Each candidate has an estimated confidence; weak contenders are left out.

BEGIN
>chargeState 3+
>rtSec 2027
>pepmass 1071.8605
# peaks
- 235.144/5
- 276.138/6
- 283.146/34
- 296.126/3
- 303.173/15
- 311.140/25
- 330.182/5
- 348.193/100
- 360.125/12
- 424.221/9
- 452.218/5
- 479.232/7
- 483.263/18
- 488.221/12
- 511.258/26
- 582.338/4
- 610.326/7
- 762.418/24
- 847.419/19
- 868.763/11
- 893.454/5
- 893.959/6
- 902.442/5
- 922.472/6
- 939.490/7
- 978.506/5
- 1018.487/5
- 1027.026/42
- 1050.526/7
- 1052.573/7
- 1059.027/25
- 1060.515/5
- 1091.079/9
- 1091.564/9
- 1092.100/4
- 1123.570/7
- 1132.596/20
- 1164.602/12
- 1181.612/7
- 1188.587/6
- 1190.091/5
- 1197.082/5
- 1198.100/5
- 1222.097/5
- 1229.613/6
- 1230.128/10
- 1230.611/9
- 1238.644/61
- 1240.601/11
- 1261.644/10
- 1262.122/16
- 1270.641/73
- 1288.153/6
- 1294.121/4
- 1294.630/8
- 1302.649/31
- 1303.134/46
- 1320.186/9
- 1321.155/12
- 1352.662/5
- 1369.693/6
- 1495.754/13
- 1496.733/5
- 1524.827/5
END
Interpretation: SIFYVPDM(ox)KPSM(ox)FDVSRELGSSVALYSR
Match confidence: 0.90
Elemental formula: C143H221N35O45S2 | Error: +2.3 ppm | Share of listed intensity explained: 46% | Bonds covered: 10 of 27 | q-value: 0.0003 | Source protein: Heat shock protein 75 kDa, mitochondrial (TRAP1, Q12931) | Measured neutral mass: 3212.560 Da
Assignments: 348.19 (b3), 1303.13 (b23(2+)), 1027.03 (y19-CH4SO(2+)), 1302.65 (y23(2+)), 511.26 (b4), 1059.03 (y19(2+)), 762.42 (y14(2+)), 483.26 (a4), 1164.60 (y11-NH3), 360.13 (int PDM(ox)), 488.22 (int PDM(ox)K), 1294.63 (b23-NH3(2+)), 1050.53 (y19-NH3(2+)), 1181.61 (y11), 610.33 (b5), 1052.57 (y10), 939.49 (y9), 893.96 (y16(2+) M+1), 922.47 (y9-NH3), 330.18 (b3-H2O), 893.45 (y16(2+)), 1294.12 (b23-H2O(2+))

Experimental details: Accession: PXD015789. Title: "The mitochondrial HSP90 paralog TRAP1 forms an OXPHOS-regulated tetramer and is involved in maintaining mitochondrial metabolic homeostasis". The biological material was derived from Homo sapiens. Enzyme used for proteolysis: trypsin. The peptide ions were fragmented by HCD; the mass spectrometer was Q Exactive.